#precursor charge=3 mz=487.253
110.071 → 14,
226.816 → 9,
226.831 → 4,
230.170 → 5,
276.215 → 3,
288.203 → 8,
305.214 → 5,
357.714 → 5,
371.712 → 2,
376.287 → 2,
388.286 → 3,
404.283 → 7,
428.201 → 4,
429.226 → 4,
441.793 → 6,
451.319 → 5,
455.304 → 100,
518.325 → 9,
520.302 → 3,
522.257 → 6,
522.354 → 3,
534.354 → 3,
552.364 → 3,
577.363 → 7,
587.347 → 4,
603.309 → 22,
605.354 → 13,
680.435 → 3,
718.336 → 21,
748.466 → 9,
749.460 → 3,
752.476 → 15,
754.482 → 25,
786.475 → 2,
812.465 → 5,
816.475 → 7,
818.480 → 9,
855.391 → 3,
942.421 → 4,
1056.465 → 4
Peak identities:
y2 288.203
y5 603.309
y6 718.336
y7 855.391
y7^2+ 428.201
y8 942.421
y9 1056.465
b1 404.283
b2 518.325
b3 605.354
b4^2+ 371.712
b5^2+ 429.226
b7^2+ 522.257
b3-H2O 587.347
a1 376.287
a3 577.363
immonium H 110.071
intact tag 305.214
Potential peptides: {"(tmtpro)-VNSHN(deam)GEELR": "99%"}
Mods: a TMTpro tag on the N-terminus and deamidation on N5
Formula: C54[13C]7H99N17[15N]2O22
Bonds covered: 7 of 9
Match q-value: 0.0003
Precursor neutral mass: 1458.737 Da
Order taken from the database: G6-E7, L9-R10

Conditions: Digestion of the proteins employed trypsin. Run on Orbitrap Fusion Lumos.